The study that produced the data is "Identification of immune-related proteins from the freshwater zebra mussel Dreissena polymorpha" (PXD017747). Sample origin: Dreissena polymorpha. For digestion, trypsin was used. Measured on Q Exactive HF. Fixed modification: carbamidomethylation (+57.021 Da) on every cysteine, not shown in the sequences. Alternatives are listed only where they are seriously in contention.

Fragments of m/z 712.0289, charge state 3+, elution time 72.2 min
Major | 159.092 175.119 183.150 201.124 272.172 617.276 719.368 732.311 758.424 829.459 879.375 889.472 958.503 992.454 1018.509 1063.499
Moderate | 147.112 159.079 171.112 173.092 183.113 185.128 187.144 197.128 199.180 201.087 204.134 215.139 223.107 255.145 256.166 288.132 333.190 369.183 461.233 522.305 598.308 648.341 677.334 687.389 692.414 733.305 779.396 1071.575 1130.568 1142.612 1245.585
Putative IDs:
1) KMVVTGAAAEIALFDACNPR | firm
Modified residues: only the fixed ones | Chemical formula: C92H152N26O28S2 | Theoretical neutral mass: 2133.0711 Da | Intensity explained: 62% | Cleavages seen: 11 of 19 | Source protein: Platelet-derived growth factor (PDGF) family profile domain-containing protein (DPMN_116218, A0A9D4QTC7) | Observed mass: 2133.065 Da | Peptide ends: one end was not made by the enzyme | Order not fixed by the main ion series: K1-A7, A16-N18
Peak annotations: 175.119 (y1), 272.172 (y2), 617.276 (y5), 732.311 (y6), 879.375 (y7), 992.454 (y8), 1063.499 (y9), 687.389 (b7), 758.424 (b8), 829.459 (b9), 958.503 (b10), 1071.575 (b11), 1142.612 (b12), 255.145 (y2-17), 369.183 (y3-17), 173.092 (internal AE-28), 183.113 (internal VT-18), 185.128 (internal IA), 201.087 (internal AE), 201.124 (internal VT)